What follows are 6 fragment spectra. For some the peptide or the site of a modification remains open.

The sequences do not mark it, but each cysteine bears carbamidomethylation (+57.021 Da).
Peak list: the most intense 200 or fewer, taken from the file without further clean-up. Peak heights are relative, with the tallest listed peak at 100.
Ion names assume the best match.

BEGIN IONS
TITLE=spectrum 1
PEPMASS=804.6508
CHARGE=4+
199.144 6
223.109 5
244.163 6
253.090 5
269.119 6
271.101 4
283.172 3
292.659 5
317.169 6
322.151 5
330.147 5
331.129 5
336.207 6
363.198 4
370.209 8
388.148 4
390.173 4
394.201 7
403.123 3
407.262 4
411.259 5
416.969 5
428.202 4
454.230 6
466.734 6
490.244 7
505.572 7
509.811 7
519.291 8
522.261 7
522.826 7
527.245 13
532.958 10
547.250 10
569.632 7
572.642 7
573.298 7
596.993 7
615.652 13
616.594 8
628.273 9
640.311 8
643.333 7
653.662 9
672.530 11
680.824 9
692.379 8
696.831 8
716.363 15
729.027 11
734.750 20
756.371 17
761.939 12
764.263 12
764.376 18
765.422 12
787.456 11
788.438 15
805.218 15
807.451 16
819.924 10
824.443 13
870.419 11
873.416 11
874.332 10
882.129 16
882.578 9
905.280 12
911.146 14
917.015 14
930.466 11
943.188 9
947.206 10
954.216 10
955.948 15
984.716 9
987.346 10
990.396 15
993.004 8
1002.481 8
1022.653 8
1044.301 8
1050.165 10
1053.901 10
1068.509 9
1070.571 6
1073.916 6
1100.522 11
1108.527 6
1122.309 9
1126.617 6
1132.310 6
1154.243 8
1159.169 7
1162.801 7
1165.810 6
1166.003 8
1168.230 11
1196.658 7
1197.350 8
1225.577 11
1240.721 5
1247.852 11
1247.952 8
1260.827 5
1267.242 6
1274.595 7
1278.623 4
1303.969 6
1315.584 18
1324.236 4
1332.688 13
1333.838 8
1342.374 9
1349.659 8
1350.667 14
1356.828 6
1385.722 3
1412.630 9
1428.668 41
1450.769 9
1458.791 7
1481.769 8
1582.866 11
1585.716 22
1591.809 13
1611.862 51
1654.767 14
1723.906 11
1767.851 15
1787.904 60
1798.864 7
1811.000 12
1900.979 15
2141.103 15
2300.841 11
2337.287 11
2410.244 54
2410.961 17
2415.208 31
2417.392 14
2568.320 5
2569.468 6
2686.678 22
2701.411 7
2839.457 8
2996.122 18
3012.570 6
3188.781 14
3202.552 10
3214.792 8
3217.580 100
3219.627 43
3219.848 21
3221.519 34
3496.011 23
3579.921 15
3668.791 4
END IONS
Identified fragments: 363.198 [y3 +STR], 519.291 [y5 +GV], 1278.623 [y11], 1349.659 [y12 +A], 1787.904 [y16], 1900.979 [y17 +L], 2415.208 [y21], 527.245 [b8^2], 1315.584 [b10 +FD], 1428.668 [b11 +L], 1654.767 [b13 +PE], 1767.851 [b14 +L], 716.363 [y13-NH3^2], 1723.906 [y16-CH4SO]
Shortlist:
1. KDWGWKHDFDLPELVATM[Oxidation]LNFHGVSTR, probability 90%
Elemental formula: C147H215N39O41S
Precursor mass error: +2.6 ppm
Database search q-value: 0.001
Precursor neutral mass: 3214.574 Da

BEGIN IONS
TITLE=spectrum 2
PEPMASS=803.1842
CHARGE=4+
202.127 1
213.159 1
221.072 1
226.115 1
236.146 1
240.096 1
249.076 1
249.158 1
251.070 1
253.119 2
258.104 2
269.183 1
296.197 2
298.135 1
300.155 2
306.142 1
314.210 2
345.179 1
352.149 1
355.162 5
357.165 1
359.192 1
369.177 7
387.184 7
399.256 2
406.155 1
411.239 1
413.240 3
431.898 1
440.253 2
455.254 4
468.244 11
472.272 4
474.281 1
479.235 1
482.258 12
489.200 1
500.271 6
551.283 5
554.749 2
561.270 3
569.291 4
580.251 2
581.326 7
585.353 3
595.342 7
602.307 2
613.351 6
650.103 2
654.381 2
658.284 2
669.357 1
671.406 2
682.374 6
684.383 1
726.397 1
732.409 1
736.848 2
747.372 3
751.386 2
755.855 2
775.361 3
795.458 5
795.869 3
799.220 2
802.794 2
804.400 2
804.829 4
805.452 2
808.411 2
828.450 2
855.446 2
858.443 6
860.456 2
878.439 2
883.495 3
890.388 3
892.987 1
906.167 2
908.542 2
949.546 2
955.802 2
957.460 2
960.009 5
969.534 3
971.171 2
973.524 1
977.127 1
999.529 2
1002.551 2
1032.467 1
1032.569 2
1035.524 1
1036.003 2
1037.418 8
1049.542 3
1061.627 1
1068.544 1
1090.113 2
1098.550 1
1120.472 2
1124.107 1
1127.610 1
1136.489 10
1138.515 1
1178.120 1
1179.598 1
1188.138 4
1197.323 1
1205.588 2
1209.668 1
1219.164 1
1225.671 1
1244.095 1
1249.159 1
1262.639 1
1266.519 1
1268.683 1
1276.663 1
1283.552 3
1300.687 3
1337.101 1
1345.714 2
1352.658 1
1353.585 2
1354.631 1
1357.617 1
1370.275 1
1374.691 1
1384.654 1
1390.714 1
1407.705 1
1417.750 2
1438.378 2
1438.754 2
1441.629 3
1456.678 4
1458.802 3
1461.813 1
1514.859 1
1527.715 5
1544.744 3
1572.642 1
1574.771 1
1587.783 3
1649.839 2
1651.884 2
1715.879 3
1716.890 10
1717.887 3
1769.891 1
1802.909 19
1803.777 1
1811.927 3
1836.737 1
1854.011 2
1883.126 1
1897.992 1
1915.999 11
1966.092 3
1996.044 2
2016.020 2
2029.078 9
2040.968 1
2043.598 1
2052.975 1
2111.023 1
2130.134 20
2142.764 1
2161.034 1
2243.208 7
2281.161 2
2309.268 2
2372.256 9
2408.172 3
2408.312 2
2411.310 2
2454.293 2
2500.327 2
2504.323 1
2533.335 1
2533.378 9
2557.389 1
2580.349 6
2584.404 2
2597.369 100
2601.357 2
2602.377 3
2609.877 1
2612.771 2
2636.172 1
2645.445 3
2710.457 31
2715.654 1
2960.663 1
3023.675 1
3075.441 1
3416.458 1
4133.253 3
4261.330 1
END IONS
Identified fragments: 1061.627 [y9], 1345.714 [y11 +HM[Oxidation]], 1458.802 [y12 +L], 1715.879 [y14 +PC], 858.443 [y14^2], 1802.909 [y15 +S], 1915.999 [y16 +L], 2029.078 [y17 +L], 2130.134 [y18 +T], 2243.208 [y19 +I], 2372.256 [y20 +E], 2500.327 [y21 +Q], 2597.369 [y22 +P], 2710.457 [y23 +I], 3023.675 [y26 +LSI], 300.155 [b3 +GEL], 387.184 [b4 +S], 500.271 [b5 +I], 613.351 [b6 +I], 1651.884 [y14-CH4SO], 1897.992 [y16-H2O], 1178.120 [y20-NH3^2], 2533.378 [y22-CH4SO], 2580.349 [y22-NH3], 369.177 [b4-H2O], 482.258 [b5-H2O], 595.342 [b6-H2O], 1438.754 [b25-NH3^2], 359.192 [a4], 472.272 [a5], 355.162 [internal-PQE], 468.244 [internal-IPQE], 569.291 [internal-PQEIT], 682.374 [internal-PQEITL]
Shortlist:
1. GELSIIPQEITLLSPCLHM[Oxidation]LPHLHFGLK, probability 99%
Elemental formula: C147H237N37O39S2
Precursor mass error: -2.0 ppm
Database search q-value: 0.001
Precursor neutral mass: 3208.708 Da

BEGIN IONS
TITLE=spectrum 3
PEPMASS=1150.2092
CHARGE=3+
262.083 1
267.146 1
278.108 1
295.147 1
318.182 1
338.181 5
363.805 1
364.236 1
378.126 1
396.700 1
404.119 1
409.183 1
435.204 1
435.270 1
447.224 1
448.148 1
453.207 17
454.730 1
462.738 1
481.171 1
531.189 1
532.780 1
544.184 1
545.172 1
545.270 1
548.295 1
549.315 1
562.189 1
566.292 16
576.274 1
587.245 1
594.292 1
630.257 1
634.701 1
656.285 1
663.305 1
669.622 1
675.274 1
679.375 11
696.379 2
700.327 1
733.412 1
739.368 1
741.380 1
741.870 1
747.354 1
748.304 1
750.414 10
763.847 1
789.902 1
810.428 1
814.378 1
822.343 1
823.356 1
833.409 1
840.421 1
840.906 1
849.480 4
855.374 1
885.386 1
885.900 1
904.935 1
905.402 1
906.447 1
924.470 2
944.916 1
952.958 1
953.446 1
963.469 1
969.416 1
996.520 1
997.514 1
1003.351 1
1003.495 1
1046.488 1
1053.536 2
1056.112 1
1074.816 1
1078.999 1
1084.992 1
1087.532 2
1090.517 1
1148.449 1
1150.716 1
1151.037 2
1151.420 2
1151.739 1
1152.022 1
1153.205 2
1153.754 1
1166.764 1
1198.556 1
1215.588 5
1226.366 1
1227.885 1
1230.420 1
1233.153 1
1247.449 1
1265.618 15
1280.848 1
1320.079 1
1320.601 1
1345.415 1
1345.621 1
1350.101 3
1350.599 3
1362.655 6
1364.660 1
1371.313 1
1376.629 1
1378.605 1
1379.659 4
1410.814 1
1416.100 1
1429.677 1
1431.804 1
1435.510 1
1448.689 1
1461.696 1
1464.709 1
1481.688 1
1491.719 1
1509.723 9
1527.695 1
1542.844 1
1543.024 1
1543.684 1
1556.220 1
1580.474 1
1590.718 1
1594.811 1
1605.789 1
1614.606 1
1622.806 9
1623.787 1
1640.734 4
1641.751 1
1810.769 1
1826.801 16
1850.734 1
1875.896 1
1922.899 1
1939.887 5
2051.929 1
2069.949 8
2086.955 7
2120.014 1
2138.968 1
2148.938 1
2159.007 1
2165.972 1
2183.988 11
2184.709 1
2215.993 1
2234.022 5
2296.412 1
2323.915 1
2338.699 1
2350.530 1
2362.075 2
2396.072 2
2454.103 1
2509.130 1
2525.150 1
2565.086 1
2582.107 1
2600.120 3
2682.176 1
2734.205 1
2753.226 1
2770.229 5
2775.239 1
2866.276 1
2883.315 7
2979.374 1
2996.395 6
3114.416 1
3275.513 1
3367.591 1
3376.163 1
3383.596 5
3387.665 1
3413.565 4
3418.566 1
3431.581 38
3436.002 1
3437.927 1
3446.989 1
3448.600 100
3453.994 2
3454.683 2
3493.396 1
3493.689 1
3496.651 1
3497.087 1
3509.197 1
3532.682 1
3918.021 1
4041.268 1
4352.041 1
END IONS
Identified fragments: 338.181 [y2 +YR], 453.207 [y3 +D], 566.292 [y4 +L], 679.375 [y5 +L], 750.414 [y6 +A], 849.480 [y7 +V], 996.520 [y8 +M[Oxidation]], 1053.536 [y9 +G], 1265.618 [y11 +PD], 1379.659 [y12 +N], 763.847 [y13^2 +M[Oxidation]], 1640.734 [y14 +N], 885.386 [y15^2 +E], 1826.801 [y16 +G], 1939.887 [y17 +I], 2086.955 [y18 +F], 2234.022 [y19 +F], 2362.075 [y20 +Q], 2525.150 [y21 +Y], 2753.226 [y23 +NN], 364.236 [b3 +HIL], 435.270 [b4 +A], 549.315 [b5 +N], 696.379 [b6 +F], 810.428 [b7 +N], 924.470 [b8 +N], 462.738 [b8^2], 1087.532 [b9 +Y], 1215.588 [b10 +Q], 1362.655 [b11 +F], 1509.723 [b12 +F], 1622.806 [b13 +I], 840.421 [b14^2 +G], 904.935 [b15^2 +E], 1922.899 [b16 +N], 2069.949 [b17 +M[Oxidation]], 2183.988 [b18 +N], 2396.072 [b20 +PD], 2600.120 [b22 +GM[Oxidation]], 1350.101 [b23^2 +V], 2770.229 [b24 +A], 2883.315 [b25 +L], 2996.395 [b26 +L], 1556.220 [b27^2 +D], 576.274 [y10-NH3^2], 1875.896 [y17-CH4SO], 2215.993 [y19-H2O], 1590.718 [y27-H2O^2], 1345.621 [b11-NH3], 1491.719 [b12-H2O], 1605.789 [b13-NH3], 952.958 [b16-H2O^2], 953.446 [b16-NH3^2], 2051.929 [b17-H2O], 2165.972 [b18-H2O], 2582.107 [b22-H2O], 2682.176 [b23-NH3], 2866.276 [b25-NH3], 2979.374 [b26-NH3], 1594.811 [a13], 3448.600 [parent], 262.083 [internal-NM[Oxidation]], 318.182 [internal-FIG], 447.224 [internal-FIGE], 448.148 [internal-GENM[Oxidation]], 587.245 [internal-PDGM[Oxidation]VA], 997.514 [y8 13C], 1350.599 [b23^2 13C], 1641.751 [y14 13C]
Shortlist:
1. HILANFNNYQFFIGENM[Oxidation]NPDGM[Oxidation]VALLDYR, probability 99%
Elemental formula: C155H226N40O46S2
Precursor mass error: +1.2 ppm
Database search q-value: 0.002
Precursor neutral mass: 3447.606 Da

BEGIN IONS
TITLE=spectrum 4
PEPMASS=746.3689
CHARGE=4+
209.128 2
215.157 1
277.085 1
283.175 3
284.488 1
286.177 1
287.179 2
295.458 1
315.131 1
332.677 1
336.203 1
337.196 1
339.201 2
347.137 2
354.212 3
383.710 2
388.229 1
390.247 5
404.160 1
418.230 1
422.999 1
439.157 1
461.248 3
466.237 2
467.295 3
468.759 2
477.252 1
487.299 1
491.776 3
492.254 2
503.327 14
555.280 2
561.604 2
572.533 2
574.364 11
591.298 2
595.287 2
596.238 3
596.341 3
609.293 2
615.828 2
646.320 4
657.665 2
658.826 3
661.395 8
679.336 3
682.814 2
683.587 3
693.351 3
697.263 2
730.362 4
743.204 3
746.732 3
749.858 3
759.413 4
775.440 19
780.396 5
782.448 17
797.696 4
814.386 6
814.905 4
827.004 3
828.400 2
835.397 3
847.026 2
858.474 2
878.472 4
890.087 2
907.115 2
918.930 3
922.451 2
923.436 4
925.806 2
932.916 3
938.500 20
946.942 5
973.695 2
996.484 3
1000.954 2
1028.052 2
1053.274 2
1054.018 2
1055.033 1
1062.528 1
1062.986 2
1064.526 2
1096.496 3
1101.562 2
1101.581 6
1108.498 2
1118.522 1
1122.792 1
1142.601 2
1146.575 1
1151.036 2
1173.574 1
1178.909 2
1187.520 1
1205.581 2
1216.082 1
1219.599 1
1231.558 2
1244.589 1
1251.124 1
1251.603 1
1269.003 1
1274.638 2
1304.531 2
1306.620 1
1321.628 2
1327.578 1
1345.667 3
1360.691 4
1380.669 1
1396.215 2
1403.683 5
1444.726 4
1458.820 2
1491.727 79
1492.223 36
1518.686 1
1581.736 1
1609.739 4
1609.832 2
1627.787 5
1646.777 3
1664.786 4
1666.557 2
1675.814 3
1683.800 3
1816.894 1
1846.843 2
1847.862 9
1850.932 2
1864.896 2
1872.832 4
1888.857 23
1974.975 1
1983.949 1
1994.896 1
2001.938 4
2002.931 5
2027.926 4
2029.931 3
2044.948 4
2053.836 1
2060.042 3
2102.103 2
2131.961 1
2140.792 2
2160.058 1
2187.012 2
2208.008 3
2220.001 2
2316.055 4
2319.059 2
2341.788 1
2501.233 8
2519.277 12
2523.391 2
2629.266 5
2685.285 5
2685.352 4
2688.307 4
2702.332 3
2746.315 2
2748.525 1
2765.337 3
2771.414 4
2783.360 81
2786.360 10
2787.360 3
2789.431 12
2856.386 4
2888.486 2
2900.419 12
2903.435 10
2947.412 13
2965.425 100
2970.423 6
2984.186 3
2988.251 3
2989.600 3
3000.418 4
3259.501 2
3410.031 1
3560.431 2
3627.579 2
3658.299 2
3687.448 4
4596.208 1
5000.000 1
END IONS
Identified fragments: no assignments
Shortlist: unidentified
Precursor neutral mass: 2981.446 Da

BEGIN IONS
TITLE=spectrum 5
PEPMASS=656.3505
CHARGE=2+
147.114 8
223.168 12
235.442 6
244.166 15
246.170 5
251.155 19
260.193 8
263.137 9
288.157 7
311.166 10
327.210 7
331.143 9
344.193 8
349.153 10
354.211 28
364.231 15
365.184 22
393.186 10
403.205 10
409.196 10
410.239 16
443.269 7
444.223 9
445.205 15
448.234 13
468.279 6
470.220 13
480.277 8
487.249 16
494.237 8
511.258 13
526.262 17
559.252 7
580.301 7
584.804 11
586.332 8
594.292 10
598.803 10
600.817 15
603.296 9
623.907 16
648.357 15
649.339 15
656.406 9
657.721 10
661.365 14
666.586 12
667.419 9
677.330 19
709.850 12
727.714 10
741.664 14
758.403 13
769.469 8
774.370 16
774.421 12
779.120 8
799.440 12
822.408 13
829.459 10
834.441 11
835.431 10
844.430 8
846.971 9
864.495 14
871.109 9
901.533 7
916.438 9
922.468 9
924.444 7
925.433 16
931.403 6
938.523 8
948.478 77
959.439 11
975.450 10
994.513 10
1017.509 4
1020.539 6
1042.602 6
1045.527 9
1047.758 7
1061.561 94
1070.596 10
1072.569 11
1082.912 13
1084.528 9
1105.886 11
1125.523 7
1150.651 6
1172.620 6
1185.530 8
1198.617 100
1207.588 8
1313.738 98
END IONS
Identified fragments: 147.114 [y1 +K], 244.166 [y2 +P], 487.249 [y4 +DQ], 344.193 [y6^2 +SL], 834.441 [y7 +F], 948.478 [y8 +N], 1061.561 [y9 +I], 1198.617 [y10 +H], 251.155 [b2 +IH], 364.231 [b3 +I], 354.211 [y3-H2O], 470.220 [y4-NH3], 922.468 [b8-H2O], 526.262 [b9-NH3^2], 331.143 [internal-NFS-H2O], 349.153 [internal-NFS]
Shortlist:
1. IHINFSLDQPK, probability 70%
Precursor neutral mass: 1310.686 Da

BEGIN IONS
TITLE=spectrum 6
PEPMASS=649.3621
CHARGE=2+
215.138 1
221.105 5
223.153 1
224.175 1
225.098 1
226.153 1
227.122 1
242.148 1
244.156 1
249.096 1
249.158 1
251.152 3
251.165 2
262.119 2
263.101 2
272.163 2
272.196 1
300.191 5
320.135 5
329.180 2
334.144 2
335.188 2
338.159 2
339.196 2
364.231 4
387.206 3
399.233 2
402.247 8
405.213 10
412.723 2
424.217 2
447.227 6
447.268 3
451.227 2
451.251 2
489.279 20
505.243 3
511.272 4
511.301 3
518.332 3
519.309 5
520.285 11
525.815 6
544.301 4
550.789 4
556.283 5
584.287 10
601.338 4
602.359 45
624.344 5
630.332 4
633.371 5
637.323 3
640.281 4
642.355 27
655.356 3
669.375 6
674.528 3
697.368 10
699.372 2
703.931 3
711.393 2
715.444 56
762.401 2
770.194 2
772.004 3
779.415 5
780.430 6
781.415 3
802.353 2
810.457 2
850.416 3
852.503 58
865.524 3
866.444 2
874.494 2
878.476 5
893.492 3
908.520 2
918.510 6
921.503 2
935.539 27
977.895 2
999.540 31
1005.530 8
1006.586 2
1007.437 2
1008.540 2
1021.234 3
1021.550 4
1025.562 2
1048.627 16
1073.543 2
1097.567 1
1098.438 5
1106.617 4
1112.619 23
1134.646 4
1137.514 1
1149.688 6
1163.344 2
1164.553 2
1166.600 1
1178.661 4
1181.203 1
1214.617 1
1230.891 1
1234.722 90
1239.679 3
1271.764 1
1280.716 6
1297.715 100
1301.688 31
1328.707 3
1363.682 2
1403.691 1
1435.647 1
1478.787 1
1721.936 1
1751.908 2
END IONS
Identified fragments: no assignments
Shortlist: no confident match
Precursor neutral mass: 1296.710 Da

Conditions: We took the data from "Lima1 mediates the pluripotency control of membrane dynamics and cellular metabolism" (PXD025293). Sampled organism(s): Mus musculus. enzyme=trypsin. Instrument = timsTOF Pro. Processing: isotope clusters collapsed and converted to charge 1; other peaks left as measured.